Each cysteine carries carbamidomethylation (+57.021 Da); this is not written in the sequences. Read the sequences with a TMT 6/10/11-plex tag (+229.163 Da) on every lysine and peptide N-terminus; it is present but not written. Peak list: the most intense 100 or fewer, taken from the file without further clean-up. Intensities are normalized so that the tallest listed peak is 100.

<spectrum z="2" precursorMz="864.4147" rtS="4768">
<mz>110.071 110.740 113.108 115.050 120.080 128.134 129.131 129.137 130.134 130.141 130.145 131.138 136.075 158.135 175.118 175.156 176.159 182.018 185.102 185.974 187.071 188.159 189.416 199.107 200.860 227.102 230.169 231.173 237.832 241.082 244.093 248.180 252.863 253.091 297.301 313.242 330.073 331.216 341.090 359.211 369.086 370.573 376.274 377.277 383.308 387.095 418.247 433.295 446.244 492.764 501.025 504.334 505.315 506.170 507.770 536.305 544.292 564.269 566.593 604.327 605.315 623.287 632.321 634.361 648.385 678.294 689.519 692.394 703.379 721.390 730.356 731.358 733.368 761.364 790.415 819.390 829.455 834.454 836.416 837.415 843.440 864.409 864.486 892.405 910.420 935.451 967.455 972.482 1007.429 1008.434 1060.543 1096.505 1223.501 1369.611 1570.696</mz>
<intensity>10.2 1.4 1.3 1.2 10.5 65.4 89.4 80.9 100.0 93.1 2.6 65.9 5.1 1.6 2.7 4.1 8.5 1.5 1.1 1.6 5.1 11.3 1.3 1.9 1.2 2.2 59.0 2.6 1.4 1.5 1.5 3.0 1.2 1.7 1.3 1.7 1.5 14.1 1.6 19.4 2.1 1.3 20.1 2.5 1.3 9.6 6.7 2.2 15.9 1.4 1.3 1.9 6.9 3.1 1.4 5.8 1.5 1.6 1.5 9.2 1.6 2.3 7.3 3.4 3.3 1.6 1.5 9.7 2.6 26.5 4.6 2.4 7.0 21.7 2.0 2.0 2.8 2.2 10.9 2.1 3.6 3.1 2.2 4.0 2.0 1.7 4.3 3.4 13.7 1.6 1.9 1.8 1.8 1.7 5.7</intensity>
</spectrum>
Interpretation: ESWEMN(deam)SEEK (very high, 99%)
Modified residues: deamidation on N6
Error: +1.3 ppm
Share of listed intensity explained: 81%
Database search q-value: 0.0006
Taxon: Homo sapiens
Precursor neutral mass: 1726.815 Da
Order not fixed by the main ion series: none
Marked peaks:
mz,ion
130.134,reporter ion
130.141,reporter ion
129.131,reporter ion
129.137,reporter ion
131.138,reporter ion
128.134,reporter ion
230.169,intact tag
721.390,y4
761.364,b4
376.274,y1
359.211,b1
446.244,b2
331.216,a1
1007.429,b6
836.416,y5
604.327,a3
632.321,b3
733.368,a4
505.315,y2
418.247,a2
967.455,y6
892.405,b5
634.361,y3
864.409,p²⁺
231.173,intact tag isotope
130.145,reporter ion
703.379,y4-H2O
377.277,y1 isotope
837.415,y5 isotope
819.390,y5-NH3
1223.501,b8
1096.505,y7
1369.611,y9
1008.434,b6 isotope

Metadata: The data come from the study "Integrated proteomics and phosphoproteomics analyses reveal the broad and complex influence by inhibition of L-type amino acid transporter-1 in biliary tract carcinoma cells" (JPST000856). This sample is of Homo sapiens origin. Sample conditions: strain: KKU-100; material: biliary tract cancer cells; extract: whole proteome. enzyme=trypsin. The mass spectrometer was Q Exactive.